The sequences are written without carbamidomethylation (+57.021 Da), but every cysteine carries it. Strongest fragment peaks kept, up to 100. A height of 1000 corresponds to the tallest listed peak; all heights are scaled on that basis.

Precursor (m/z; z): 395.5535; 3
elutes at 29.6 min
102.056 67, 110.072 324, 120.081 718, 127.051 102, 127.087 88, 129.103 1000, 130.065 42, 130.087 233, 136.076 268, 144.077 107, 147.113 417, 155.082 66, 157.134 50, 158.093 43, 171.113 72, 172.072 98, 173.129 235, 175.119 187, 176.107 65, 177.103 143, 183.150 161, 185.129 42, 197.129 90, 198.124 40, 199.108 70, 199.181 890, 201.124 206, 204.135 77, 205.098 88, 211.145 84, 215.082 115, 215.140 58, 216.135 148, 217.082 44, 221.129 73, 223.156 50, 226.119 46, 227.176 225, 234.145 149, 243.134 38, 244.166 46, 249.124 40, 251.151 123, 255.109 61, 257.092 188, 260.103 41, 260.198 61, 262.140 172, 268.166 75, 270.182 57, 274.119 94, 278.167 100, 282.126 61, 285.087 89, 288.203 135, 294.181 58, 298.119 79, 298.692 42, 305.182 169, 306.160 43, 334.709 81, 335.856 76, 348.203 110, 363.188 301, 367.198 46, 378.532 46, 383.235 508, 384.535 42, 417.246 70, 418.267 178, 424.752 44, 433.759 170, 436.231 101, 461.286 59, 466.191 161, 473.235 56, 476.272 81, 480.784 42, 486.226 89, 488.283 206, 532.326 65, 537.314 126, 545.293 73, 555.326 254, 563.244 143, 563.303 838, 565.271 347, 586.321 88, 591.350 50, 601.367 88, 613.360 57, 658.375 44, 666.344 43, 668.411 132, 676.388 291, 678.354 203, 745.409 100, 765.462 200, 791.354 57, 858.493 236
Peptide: NGFTPLHIASK
Conf.: 99%
Lower-ranked matches: -
PTMs: none
Molecular formula: C54H85N15O15
Precursor error: +3.1 ppm
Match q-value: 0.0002
Order taken from the database: N1-G2
Fragment assignments: 110.072 = imm(H) | 120.081 = imm(F) | 129.103 = y1-H2O | 130.087 = y1-NH3 | 144.077 = a2 | 147.113 = y1 | 172.072 = b2 | 201.124 = y4-NH3^2 | 216.135 = y2-H2O | 234.145 = y2 | 278.167 = y5^2 | 305.182 = y3 | 334.709 = y6^2 | 348.203 = internal-PLH | 383.235 = y7^2 | 418.267 = y4 | 424.752 = y8-H2O^2 | 433.759 = y8^2 | 461.286 = internal-PLHI | 532.326 = internal-PLHIA | 537.314 = y5-H2O | 555.326 = y5 | 668.411 = y6 | 765.462 = y7

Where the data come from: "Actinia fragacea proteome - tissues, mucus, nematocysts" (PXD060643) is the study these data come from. The biological material was derived from Actinia fragacea. Sample details: extract: SDT buffer protein extract, trypsin digest. The digest was prepared with trypsin. The mass spectrometer used was Q Exactive HF, with HCD as the fragmentation method.